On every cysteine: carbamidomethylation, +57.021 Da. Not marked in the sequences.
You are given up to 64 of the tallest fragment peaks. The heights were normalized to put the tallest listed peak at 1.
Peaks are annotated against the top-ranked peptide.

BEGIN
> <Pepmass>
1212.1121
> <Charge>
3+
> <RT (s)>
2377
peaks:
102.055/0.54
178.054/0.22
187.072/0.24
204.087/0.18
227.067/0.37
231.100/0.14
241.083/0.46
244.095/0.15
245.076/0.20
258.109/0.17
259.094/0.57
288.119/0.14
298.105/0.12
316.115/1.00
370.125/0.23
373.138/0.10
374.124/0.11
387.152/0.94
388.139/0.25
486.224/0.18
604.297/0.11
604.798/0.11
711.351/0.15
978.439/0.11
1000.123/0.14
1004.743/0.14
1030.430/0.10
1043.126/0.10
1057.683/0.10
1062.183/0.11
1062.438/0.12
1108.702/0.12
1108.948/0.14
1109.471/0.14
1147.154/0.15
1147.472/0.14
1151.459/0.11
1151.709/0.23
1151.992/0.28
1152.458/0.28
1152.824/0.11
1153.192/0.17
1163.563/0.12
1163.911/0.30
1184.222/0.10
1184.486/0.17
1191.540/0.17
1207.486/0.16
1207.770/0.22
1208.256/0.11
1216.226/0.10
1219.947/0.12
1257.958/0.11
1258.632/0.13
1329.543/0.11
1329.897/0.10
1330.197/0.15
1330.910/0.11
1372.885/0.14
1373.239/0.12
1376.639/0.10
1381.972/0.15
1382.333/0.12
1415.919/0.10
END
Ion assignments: nothing assigned
Match: no reliable match
Measured neutral mass: 3633.314 Da

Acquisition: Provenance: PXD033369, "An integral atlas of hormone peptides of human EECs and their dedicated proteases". The sample analysed here came from Homo sapiens. Sample conditions: genotype: PCSK1 knockout. Proteolysis: trypsin. Mass spectrometer: Orbitrap Exploris 480.